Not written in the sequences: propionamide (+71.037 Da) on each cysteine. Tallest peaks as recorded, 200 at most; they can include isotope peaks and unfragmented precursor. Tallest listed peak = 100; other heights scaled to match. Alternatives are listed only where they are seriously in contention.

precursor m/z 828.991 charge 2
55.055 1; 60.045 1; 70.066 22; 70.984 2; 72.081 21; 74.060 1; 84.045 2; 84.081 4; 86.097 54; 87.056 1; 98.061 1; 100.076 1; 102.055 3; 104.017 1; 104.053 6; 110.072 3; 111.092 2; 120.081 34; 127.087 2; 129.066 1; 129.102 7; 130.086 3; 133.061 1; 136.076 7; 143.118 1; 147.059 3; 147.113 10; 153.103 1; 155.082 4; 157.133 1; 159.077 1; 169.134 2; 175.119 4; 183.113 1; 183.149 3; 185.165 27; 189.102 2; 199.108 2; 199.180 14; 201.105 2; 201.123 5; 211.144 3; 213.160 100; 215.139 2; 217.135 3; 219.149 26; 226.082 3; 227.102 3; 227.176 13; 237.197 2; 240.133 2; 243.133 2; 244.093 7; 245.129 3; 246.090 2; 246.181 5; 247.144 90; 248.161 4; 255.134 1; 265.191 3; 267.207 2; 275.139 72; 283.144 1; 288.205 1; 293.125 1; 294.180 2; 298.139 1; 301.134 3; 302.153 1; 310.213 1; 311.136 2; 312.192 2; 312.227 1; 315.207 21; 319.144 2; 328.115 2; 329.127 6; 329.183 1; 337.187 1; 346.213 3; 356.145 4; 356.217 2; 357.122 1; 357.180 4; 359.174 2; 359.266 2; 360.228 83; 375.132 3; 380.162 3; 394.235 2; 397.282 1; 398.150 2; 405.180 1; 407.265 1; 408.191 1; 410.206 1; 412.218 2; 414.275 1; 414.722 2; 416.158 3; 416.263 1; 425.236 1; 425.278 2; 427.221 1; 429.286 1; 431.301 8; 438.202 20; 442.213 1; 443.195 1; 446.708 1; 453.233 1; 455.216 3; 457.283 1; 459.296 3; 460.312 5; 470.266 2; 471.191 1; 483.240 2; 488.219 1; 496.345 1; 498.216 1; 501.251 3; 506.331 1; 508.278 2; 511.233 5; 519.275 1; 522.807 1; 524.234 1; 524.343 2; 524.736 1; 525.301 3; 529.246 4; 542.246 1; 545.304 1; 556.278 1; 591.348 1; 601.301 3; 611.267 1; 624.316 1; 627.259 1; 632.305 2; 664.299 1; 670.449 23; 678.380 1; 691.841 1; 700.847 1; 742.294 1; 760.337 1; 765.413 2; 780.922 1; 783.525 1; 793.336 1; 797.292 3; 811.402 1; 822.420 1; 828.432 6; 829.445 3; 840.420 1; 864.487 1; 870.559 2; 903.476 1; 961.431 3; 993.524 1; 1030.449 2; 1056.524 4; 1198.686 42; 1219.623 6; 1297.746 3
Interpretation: IVFVPGCSIPLTIVK (almost certain, 99%)
Elemental formula: C79H133N17O19S
Intensity explained: 63%
Bonds covered: 10 of 14
Protein's organism: Homo sapiens
Neutral mass: 1655.967 Da
Stretches of unproven order: I1-V2, P5-G6, S8-I9, P10-L11
Fragment ions:
60.045	immonium S
70.066	immonium P
72.081	immonium V
74.060	immonium T
84.081	immonium K-NH3
86.097	immonium L/I
120.081	immonium F
127.087	int(PG-CO)
129.102	y1-H2O
130.086	y1-NH3
147.113	y1
155.082	int(PG)
183.113	int(SI-H2O)
183.149	int(IP-CO)
185.165	a2
201.123	int(SI)
211.144	int(IP)
213.160	b2
215.139	int(LT)
219.149	int(VF-CO)
246.181	y2
247.144	int(VF)
294.180	int(PLT-H2O)
312.192	int(PLT)
329.127	int(PGC)
346.213	int(VFV)
359.266	y3
360.228	b3
416.158	int(PGCS)
425.278	int(IPLT)
431.301	a4
459.296	b4
460.312	y4
522.807	y9^2
524.343	int(PLTIV)
529.246	int(PGCSI)
670.449	y6
870.559	y8
1198.686	y11
1297.746	y12
Probably mixed in: LLENMPMPWEQIR [z=2] - y1 175.119, b2 227.176, y2 288.205, b3 356.217, y3 416.263, y4 545.304, b5 601.301, y6 828.432, y8 1056.524

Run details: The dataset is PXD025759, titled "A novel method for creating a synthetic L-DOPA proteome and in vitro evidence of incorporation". Sample organism: Homo sapiens. The sample: strain: SH-SY5Y; material: cell lysate tryptic digest (pooled, untreated cells); treatment: none (unconverted control digest); dose: none. Digestion enzyme: trypsin. The mass spectrometer used for acquisition was Q Exactive.